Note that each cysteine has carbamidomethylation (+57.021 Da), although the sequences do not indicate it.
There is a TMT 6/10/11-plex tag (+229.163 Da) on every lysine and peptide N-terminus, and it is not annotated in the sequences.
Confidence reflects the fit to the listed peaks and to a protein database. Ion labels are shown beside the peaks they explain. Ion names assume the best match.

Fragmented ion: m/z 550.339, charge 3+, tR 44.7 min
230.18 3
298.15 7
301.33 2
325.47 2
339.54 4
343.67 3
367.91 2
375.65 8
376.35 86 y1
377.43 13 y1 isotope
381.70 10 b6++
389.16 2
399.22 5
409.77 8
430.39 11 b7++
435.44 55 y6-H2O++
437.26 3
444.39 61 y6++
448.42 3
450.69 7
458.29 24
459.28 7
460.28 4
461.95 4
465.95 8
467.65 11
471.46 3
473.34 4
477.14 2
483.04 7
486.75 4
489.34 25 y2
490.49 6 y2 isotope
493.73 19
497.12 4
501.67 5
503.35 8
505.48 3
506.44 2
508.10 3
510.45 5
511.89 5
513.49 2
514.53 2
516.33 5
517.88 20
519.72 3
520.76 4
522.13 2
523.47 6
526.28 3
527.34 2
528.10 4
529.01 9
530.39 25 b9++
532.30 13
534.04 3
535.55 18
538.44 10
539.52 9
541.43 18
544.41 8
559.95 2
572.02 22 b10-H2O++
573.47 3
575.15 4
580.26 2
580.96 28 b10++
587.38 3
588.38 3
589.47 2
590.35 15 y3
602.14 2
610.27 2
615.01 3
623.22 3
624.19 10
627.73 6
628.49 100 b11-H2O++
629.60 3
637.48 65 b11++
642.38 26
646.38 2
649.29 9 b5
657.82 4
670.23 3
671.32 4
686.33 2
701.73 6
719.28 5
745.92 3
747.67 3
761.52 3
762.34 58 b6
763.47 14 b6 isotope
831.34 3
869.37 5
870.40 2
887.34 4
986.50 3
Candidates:
#1 APPPGLPAETIK (confidence 99%)
Modified residues: only the fixed ones
Elemental formula: C71[13C]8H131N15[15N]2O20
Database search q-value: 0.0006
Species: Homo sapiens
Observed mass: 1647.995 Da
Order not shown by the fragments: A1-G5, A8-E9

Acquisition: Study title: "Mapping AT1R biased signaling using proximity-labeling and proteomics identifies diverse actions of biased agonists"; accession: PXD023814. Sample from Homo sapiens. The sample: material: cells (streptavidin-enriched proximity-labeled proteins); genotype: doxycycline-inducible AT1R-APEX overexpression; extract: biotin-streptavidin enrichment; method: TMT multiplexed labeling, Orbitrap. Proteolytic enzyme: trypsin. Peptides were fragmented with CID. Fragments were measured at unit resolution, so match them within 0.5 m/z.